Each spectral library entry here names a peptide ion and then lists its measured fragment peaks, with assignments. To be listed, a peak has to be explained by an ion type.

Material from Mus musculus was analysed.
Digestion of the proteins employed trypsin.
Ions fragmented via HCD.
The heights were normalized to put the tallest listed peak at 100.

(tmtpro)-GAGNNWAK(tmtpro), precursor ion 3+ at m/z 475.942
    159.092   100 immonium W
    172.072   1 int. GN
    305.215   4 intact tag
    346.209   3 y3-NH3++
    362.236   7 b1
    405.279   2 a2
    433.274   14 b2
    451.320   56 y1
    470.267   2 precursor-NH3+++
    490.295   10 b3
    522.357   70 y2
    576.344   2 a4
    604.338   26 b4
    690.386   8 a5
    700.371   1 b5-H2O
    701.355   7 b5-NH3
    708.438   5 y3
    718.380   70 b5
Conf.: firm, 99%

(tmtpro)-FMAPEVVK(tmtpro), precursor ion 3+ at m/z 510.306
    120.081   9 immonium F
    169.098   1 int. AP
    171.150   7 int. VV-CO
    199.108   16 int. PE-CO
    199.145   2 int. VV
    227.103   42 int. PE
    275.699   4 y2++
    298.141   2 int. APE
    305.215   5 intact tag
    326.172   10 int. PEV
    424.289   3 a1
    425.241   1 int. PEVV
    429.276   3 y5-H2O++
    438.281   7 y5++
    451.320   87 y1
    452.284   19 b1
    550.389   73 y2
    555.330   3 a2
    583.324   37 b2
    626.367   7 a3
    649.458   23 y3
    654.360   100 b3
    760.491   4 y4-H2O
    778.502   8 y4
    852.464   5 a5
    875.555   3 y5
    880.456   62 b5
    951.532   2 a6
    979.527   11 b6
Conf.: firm, 99%

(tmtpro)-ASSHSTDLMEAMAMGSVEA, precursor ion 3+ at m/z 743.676
    110.071   3 immonium H
    159.113   4 int. SV-CO
    175.090   2 int. AM-CO
    187.108   3 int. SV
    201.087   37 y2-H2O
    201.123   3 int. DL-CO
    203.085   4 int. AM
    219.098   6 y2
    229.118   9 int. DL
    318.166   3 y3
    332.127   3 int. MEA
    373.172   3 int. GSVE
    387.707   2 b5++
    495.745   23 b7++
    552.287   24 b8++
    617.806   15 b9++
    673.324   3 b10-H2O++
    682.328   50 b10++
    687.375   4 b4
    708.841   5 b11-H2O++
    717.846   100 b11++
    774.358   3 b12-H2O++
    783.367   28 b12++
    818.885   38 b13++
    947.426   4 b16-H2O++
    990.480   4 b7
    1103.571   5 b8
    1434.692   2 b11
Conf.: firm, 99%

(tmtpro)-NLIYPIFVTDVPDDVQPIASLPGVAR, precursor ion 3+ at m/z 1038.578
    120.081   21 immonium F
    136.076   11 immonium Y
    175.119   7 y1
    183.149   18 int. PI-CO
    211.144   13 int. PI
    213.087   4 int. PD
    219.149   7 int. FV-CO
    246.156   6 y2
    247.144   5 int. FV
    254.150   3 int. PGV
    316.151   2 int. VTD
    328.114   21 int. PDD
    358.213   10 int. PIF
    419.258   8 b1
    427.183   10 int. DVPD
    457.281   3 int. PIFV
    463.219   3 int. FVTD
    482.273   4 y5-NH3
    499.299   33 y5
    504.347   4 a2
    532.342   18 b2
    545.823   3 y11-H2O++
    555.242   12 int. PDDVQ
    612.383   6 y6
    617.431   4 a3
    645.426   56 b3
    673.357   6 int. PIFVTD
    699.415   11 y7
    767.915   3 y15++
    770.453   13 y8
    780.495   6 a4
    808.488   100 b4
    883.537   3 y9
    905.542   3 b5
    980.589   65 y10
    990.632   3 a6
    1018.626   34 b6
    1091.625   4 y11-NH3
    1108.648   15 y11
    1165.695   13 b7
    1207.717   10 y12
    1264.766   8 b8
    1322.746   8 y13
    1437.773   3 y14
    1480.842   13 b10
    1517.810   3 y15-NH3
    1534.826   81 y15
    1579.910   14 b11
    1633.895   4 y16
    1748.919   4 y17
    1849.968   4 y18
Conf.: firm, 99%

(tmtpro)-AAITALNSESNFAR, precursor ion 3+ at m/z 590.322
    145.097   5 int. TA-CO
    157.134   7 int. AI-CO
    173.092   4 int. TA
    174.087   3 int. NS-CO
    175.119   14 y1
    185.129   3 int. AI
    202.082   8 int. NS
    217.082   3 int. SE
    228.134   6 int. LN
    246.156   7 y2
    376.252   13 b1
    393.225   5 y3
    396.686   3 y7-H2O++
    447.289   52 b2
    453.707   3 y8-H2O++
    454.199   2 y8-NH3++
    490.241   2 y4-NH3
    507.268   9 y4
    532.378   4 a3
    560.373   49 b3
    577.273   2 y5-NH3
    594.299   45 y5
    643.410   52 b4-H2O
    661.420   44 b4
    704.463   5 a5
    705.332   3 y6-H2O
    714.447   21 b5-H2O
    723.342   32 y6
    732.457   85 b5
    792.364   5 y7-H2O
    793.351   2 y7-NH3
    810.374   64 y7
    845.542   16 b6
    906.407   14 y8-H2O
    907.391   39 y8-NH3
    924.416   100 y8
    959.584   3 b7
    1019.490   3 y9-H2O
    1020.475   15 y9-NH3
    1037.501   20 y9
    1091.512   6 y10-NH3
    1108.538   8 y10
    1192.561   3 y11-NH3
    1209.587   2 y11
Conf.: firm, 99%